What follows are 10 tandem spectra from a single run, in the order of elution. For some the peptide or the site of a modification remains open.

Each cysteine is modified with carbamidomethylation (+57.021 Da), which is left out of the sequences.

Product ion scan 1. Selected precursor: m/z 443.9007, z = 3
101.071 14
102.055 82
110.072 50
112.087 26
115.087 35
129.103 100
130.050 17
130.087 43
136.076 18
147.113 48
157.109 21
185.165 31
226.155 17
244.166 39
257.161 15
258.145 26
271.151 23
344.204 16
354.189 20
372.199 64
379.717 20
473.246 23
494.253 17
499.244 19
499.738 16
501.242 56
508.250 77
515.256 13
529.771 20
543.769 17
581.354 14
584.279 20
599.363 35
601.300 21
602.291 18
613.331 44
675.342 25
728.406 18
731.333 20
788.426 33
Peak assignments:
147.113: y_1 +K
244.166: y_2 +P
599.363: y_5 +QRA
728.406: y_6 +E
271.151: b_2 +RN
372.199: b_3 +T
501.242: b_4 +E
602.291: b_5 +T
731.333: b_6 +E
508.250: b_8²⁺ +QR
543.769: b_9²⁺ +A
129.103: y_1-H2O
130.087: y_1-NH3
226.155: y_2-H2O
354.189: b_3-H2O
584.279: b_5-H2O
499.244: b_8-H2O²⁺
499.738: b_8-NH3²⁺
344.204: a_3
473.246: a_4
515.256: int(TEQR)
101.071: imm Q
102.055: imm E
112.087: imm R-NH3
ID: RNTETEQRAPK - 0.99
Observed mass: 1328.680 Da

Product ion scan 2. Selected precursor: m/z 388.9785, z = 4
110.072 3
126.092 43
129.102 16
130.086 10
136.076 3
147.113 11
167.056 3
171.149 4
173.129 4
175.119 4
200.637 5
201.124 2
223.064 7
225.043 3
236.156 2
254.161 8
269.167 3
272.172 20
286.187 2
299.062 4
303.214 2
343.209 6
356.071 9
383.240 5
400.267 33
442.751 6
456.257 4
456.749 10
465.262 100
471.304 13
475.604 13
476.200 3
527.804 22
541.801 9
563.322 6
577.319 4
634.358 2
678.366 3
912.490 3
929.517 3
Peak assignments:
175.119: y_1 +R
303.214: y_2 +K
400.267: y_3 +P
200.637: y_3²⁺
201.124: b_2 +LS
577.319: b_11²⁺
286.187: y_2-NH3
383.240: y_3-NH3
173.129: a_2
ID: LSGNTRDPALKPKR - 0.75
Observed mass: 1551.885 Da

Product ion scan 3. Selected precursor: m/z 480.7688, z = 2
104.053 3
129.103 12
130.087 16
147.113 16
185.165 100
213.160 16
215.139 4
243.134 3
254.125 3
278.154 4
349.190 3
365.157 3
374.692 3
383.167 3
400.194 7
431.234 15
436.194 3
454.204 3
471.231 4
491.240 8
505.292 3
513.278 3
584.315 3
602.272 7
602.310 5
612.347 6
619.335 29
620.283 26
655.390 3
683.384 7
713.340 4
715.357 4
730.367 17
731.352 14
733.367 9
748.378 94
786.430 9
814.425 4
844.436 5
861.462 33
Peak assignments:
147.113: y_1 +K
278.154: y_2 +M
349.190: y_3 +A
505.292: y_4 +R
619.335: y_5 +N
748.378: y_6 +E
374.692: y_6²⁺
861.462: y_7 +I
431.234: y_7²⁺
213.160: b_2 +VI
612.347: b_5 +ENR
683.384: b_6 +A
814.425: b_7 +M
129.103: y_1-H2O
130.087: y_1-NH3
602.310: y_5-NH3
730.367: y_6-H2O
731.352: y_6-NH3
844.436: y_7-NH3
185.165: a_2
655.390: a_6
786.430: a_7
215.139: int(IE-CO)
243.134: int(IE)
400.194: int(ENR)
471.231: int(ENRA)
513.278: int(IENR)
104.053: imm M
ID: VIENRAMK - 0.99
Observed mass: 959.523 Da

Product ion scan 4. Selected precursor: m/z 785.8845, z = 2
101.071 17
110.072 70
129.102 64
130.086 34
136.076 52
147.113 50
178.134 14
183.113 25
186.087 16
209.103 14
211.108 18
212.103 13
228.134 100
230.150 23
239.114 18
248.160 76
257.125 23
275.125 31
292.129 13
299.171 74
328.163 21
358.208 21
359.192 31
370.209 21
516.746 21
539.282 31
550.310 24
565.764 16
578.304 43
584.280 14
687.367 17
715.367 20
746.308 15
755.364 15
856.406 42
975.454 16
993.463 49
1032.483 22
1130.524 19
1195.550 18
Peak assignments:
147.113: y_1 +K
248.160: y_2 +T
539.282: y_4 +YQ
755.364: y_6 +SE
856.406: y_7 +T
993.463: y_8 +H
1130.524: y_9 +H
565.764: y_9²⁺
228.134: b_2 +LN
299.171: b_3 +A
370.209: b_4 +A
578.304: b_6 +AH
715.367: b_7 +H
1032.483: b_10 +TSE
516.746: b_10²⁺
1195.550: b_11 +Y
129.102: y_1-H2O
130.086: y_1-NH3
230.150: y_2-H2O
358.208: y_3-H2O
359.192: y_3-NH3
975.454: y_8-H2O
211.108: b_2-NH3
550.310: a_6
687.367: a_7
186.087: int(NA)
209.103: int(AH)
239.114: int(HT)
257.125: int(NAA)
275.125: int(HH)
292.129: int(YQ)
328.163: int(NAAA)
101.071: imm Q
110.072: imm H
136.076: imm Y
ID: LNAAAHHTSEYQTK - 0.99
Observed mass: 1569.754 Da

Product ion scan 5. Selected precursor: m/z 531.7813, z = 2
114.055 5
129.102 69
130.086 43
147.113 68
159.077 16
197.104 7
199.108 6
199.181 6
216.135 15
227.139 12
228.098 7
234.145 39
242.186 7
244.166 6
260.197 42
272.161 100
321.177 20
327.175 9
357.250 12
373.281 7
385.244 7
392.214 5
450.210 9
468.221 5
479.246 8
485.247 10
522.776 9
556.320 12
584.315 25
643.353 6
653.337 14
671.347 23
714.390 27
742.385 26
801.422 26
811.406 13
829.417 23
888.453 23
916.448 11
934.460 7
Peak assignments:
147.113: y_1 +K
234.145: y_2 +S
321.177: y_3 +S
392.214: y_4 +A
479.246: y_5 +S
114.055: b_1 +[Acetyl]-A
327.175: b_3 +GR
485.247: b_5 +SA
584.315: b_6 +V
671.347: b_7 +S
742.385: b_8 +A
829.417: b_9 +S
916.448: b_10 +S
129.102: y_1-H2O
130.086: y_1-NH3
216.135: y_2-H2O
468.221: b_5-NH3
653.337: b_7-H2O
811.406: b_9-H2O
450.210: b_10-NH3²⁺
556.320: a_6
643.353: a_7
714.390: a_8
801.422: a_9
888.453: a_10
522.776: p-H2O²⁺
159.077: int(SA)
ID: [Acetyl]-AGRSAVSASSK - 0.99
Observed mass: 1061.548 Da

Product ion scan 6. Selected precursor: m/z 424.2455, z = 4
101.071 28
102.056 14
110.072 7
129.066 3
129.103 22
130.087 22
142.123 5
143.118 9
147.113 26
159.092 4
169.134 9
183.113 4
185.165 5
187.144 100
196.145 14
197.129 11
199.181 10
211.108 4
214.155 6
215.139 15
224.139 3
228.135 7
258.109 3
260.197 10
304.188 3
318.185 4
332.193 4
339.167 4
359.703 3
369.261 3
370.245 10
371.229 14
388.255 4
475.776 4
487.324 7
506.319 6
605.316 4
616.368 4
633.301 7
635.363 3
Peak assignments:
147.113: y_1 +K
260.197: y_2 +I
388.255: y_3 +Q
487.324: y_4 +V
616.368: y_5 +E
215.139: b_2 +TL
475.776: b_8²⁺
129.103: y_1-H2O
130.087: y_1-NH3
370.245: y_3-H2O
371.229: y_3-NH3
197.129: b_2-H2O
187.144: a_2
228.135: int(VQ)
258.109: int(QE)
369.261: int(IVR)
506.319: int(IVRH)
101.071: imm Q
102.056: imm E
110.072: imm H
ID: TLIVRHETQEVQIK - 0.99
Observed mass: 1692.953 Da

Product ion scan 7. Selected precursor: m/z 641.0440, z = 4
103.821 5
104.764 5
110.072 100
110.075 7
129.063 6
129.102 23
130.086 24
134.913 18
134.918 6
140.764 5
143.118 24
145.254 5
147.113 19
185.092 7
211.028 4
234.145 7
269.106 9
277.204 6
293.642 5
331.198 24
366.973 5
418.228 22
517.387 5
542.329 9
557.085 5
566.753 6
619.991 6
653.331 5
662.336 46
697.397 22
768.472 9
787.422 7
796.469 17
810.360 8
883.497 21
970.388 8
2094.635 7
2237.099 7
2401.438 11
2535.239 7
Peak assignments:
147.113: y_1 +K
234.145: y_2 +S
331.198: y_3 +P
418.228: y_4 +S
810.360: y_8
970.388: y_9 +C
697.397: b_7
796.469: b_8 +V
883.497: b_9 +S
662.336: b_13²⁺
129.102: y_1-H2O
130.086: y_1-NH3
653.331: b_13-H2O²⁺
143.118: a_2
768.472: a_8
185.092: int(SP)
269.106: int(MH)
110.072: imm H
ID: AVGRLEAVSHTSDMHCGYGDSPSK - 0.90
Observed mass: 2560.147 Da

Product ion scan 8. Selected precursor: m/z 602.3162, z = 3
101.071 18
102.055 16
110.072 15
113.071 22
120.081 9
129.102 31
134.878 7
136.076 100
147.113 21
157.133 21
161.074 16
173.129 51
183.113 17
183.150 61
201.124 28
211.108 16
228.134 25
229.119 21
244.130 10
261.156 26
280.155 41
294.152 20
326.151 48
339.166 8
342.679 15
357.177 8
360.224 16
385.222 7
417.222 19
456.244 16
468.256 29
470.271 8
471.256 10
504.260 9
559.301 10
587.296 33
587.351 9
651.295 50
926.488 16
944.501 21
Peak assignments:
147.113: y_1 +K
261.156: y_2 +N
360.224: y_3 +V
587.351: y_5 +VQ
944.501: y_8 +EVE
201.124: b_2 +TV
504.260: b_4 +RM[Oxidation]
651.295: b_5 +M[Oxidation]
326.151: b_5²⁺
129.102: y_1-H2O
244.130: y_2-NH3
470.271: y_4-H2O
471.256: y_4-NH3
926.488: y_8-H2O
183.113: b_2-H2O
587.296: b_5-CH4SO
173.129: a_2
339.166: int(EVQ-H2O)
357.177: int(EVQ)
456.244: int(VEVQ)
101.071: imm Q
102.055: imm E
ID: TVRM[Oxidation]M[Oxidation]PIEVEVQVNK - 0.99
Observed mass: 1803.927 Da

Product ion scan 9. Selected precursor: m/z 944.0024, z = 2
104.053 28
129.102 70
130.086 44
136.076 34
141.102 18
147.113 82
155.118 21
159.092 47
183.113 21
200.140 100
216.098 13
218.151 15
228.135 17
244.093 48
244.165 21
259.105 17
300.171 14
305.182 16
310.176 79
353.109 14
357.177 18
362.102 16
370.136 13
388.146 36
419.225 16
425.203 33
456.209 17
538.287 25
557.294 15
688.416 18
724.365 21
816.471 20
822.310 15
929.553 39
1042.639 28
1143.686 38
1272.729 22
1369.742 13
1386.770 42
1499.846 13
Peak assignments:
147.113: y_1 +K
218.151: y_2 +A
305.182: y_3 +S
419.225: y_4 +N
688.416: y_6 +RI
816.471: y_7 +Q
929.553: y_8 +L
1042.639: y_9 +L
1143.686: y_10 +T
1272.729: y_11 +E
1386.770: y_12 +N
1499.846: y_13 +L
259.105: b_3 +GSN
388.146: b_4 +E
129.102: y_1-H2O
130.086: y_1-NH3
200.140: y_2-H2O
1369.742: y_12-NH3
370.136: b_4-H2O
216.098: int(NE-CO)
228.135: int(LN)
244.093: int(NE)
357.177: int(NEL)
ID: GSNELNETLLQRINSAK - 0.99
Observed mass: 1885.990 Da

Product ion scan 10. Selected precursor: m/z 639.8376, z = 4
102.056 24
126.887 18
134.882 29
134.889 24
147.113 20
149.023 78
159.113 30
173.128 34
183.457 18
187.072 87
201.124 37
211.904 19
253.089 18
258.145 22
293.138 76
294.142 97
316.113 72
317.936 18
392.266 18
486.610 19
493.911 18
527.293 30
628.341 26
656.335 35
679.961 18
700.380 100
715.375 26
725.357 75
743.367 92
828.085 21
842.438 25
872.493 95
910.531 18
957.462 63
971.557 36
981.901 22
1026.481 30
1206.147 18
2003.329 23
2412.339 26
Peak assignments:
147.113: y_1 +K
872.493: y_7
971.557: y_8 +V
700.380: y_12²⁺
527.293: b_4
656.335: b_5 +E
743.367: b_6 +S
842.438: b_7 +V
957.462: b_8 +D
258.145: y_2-H2O
725.357: b_6-H2O
1026.481: b_9-H2O
628.341: a_5
715.375: a_6
173.128: int(SL-CO)
187.072: int(GE)
201.124: int(SL)
316.113: int(GEE)
102.056: imm E
ID: RQLEESVDSLGEELVQLRAQEK - 0.90
Observed mass: 2555.321 Da

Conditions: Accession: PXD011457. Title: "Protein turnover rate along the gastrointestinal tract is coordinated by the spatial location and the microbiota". The origin of the sample is Mus musculus. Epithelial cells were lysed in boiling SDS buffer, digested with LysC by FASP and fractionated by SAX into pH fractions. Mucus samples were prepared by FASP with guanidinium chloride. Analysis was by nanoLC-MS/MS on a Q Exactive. Experimental condition: treatment: germ-free. Fragmentation technique: HCD.